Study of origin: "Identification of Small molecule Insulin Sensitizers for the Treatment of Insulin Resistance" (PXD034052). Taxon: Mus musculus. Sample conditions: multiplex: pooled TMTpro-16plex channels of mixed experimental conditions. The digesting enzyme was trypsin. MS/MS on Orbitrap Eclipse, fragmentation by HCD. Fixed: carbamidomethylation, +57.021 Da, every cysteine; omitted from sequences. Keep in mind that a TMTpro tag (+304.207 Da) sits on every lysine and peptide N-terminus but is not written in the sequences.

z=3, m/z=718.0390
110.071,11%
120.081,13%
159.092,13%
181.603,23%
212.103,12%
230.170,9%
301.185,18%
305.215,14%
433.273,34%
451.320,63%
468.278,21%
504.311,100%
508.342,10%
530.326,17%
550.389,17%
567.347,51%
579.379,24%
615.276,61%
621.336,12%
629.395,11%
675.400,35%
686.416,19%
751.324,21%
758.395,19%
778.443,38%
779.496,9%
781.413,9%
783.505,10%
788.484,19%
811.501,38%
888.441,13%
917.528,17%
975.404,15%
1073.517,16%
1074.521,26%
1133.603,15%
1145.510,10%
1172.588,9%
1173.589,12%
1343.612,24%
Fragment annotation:
H immonium 110.071
F immonium 120.081
W immonium 159.092
intact tag 305.215
b1 468.278
b2 567.347
y5 621.336
y6 758.395
b4 778.443
y8 1073.517
y9 1172.588
y9 M+1 1173.589
Proposed sequence: YVPNMAVWEHTFTPR (confidence 0.99)
Modifications: only the fixed ones; Precursor mass error: +2.6 ppm; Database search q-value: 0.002; Protein: Nck-associated protein 1 (Nckap1, P28660); Residues: 691-705; Species: Mus musculus; Neutral mass: 2151.095 Da; Termini: one end was not made by the enzyme